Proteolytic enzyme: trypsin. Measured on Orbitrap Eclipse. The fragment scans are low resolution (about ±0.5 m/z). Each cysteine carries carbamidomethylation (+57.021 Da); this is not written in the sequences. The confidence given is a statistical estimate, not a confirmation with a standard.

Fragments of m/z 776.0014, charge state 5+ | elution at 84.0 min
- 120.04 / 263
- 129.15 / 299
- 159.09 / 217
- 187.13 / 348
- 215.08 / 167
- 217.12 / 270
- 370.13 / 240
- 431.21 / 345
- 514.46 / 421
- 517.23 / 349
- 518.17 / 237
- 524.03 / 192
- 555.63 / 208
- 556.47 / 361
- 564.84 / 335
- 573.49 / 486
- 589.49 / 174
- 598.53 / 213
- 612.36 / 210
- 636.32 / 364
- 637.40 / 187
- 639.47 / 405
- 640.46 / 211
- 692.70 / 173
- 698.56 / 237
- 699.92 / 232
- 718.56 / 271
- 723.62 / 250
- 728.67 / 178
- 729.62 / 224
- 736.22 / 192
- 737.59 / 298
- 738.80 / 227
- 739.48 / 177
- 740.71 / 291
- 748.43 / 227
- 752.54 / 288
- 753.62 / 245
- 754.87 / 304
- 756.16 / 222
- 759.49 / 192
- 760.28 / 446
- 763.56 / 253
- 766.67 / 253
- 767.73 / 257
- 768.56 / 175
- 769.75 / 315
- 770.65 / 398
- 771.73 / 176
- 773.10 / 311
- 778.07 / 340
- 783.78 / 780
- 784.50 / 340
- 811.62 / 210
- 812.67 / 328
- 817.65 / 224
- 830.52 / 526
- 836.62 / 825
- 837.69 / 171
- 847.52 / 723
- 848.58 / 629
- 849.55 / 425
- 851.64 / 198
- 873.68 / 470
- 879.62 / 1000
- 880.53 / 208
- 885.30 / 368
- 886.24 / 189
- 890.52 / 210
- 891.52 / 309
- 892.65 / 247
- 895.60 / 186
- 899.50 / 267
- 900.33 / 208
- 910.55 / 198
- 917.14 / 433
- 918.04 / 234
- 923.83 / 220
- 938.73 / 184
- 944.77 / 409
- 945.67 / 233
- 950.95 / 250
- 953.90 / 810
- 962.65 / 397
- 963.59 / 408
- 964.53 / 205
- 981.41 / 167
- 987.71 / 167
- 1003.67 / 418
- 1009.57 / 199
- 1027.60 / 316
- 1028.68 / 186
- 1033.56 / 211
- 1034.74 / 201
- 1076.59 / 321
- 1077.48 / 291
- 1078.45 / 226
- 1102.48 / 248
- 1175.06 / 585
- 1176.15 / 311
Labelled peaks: y9 (890.52) | y18^2 (885.30) | y19^2 +H (953.90) | y19^3 (636.32) | y21^2 +FV (1076.59) | y23^2 +PV (1175.06) | y23^3 (783.78) | y27^3 (917.14) | b2 +DA (187.13) | b6 (639.47) | b7 +L (752.54) | b8 +M(+15.99) (899.50) | b10^2 +QT (564.84) | y1-18 (129.15) | a2 (159.09) | b9^2 or y10^2 (514.46) | y10 or b9 (1027.60) | immonium F (120.04) | b6 M+1 (640.46)
Possible sequences:
- DAIKPNLM(+15.99)QTLEGTPVFVHAGPFANIAHGNSSVLADK	high
Calculated monoisotopic mass: 3874.9676 Da; Precursor error: +0.8 ppm; Matched intensity: 24%; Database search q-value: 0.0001; Measured neutral mass: 3874.971 Da; Order not shown by the fragments: D1-A2, I3-N6, Q9-T10, L11-T14, P15-V16, F17-V18, A20-H28, G29-K37